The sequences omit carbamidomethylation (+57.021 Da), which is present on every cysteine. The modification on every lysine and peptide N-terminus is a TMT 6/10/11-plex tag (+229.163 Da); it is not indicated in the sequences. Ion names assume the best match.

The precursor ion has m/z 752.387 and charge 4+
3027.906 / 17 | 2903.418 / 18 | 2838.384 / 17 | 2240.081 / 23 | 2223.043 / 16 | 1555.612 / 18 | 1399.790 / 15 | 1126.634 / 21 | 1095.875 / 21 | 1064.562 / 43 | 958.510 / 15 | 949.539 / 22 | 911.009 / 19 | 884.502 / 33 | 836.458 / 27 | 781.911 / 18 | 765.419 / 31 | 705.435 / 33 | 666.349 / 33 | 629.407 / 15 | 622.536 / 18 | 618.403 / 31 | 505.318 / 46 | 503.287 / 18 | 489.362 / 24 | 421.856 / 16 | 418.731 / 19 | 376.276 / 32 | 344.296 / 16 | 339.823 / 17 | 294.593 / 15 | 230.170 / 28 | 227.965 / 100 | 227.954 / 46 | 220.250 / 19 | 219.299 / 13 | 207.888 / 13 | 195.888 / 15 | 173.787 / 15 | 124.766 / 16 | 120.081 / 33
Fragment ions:
120.081 → imm. F
230.170 → whole tag
376.276 → y(1)
503.287 → b(2)
505.318 → y(2)
618.403 → y(3)
666.349 → b(3)
705.435 → y(4)
765.419 → b(4)
836.458 → b(5)
949.539 → b(6)
1064.562 → b(7)
Putative peptide: LCYVALDFEQEMATAAASTSLEK 0.90
Order not fixed by the main ion series: L1-C2, F8-T19

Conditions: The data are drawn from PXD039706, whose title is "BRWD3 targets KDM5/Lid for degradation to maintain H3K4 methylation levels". This sample is of Drosophila melanogaster origin. Recorded for this sample: material: embryos; time: 18-24 h after egg laying; extract: anti-HA immunoprecipitation; mixed conditions: BRWD3-HA IP and Oregon-R control IP, 3 replicates each. The proteins underwent trypsin digestion. Which instrument and fragmentation? Orbitrap Fusion and HCD.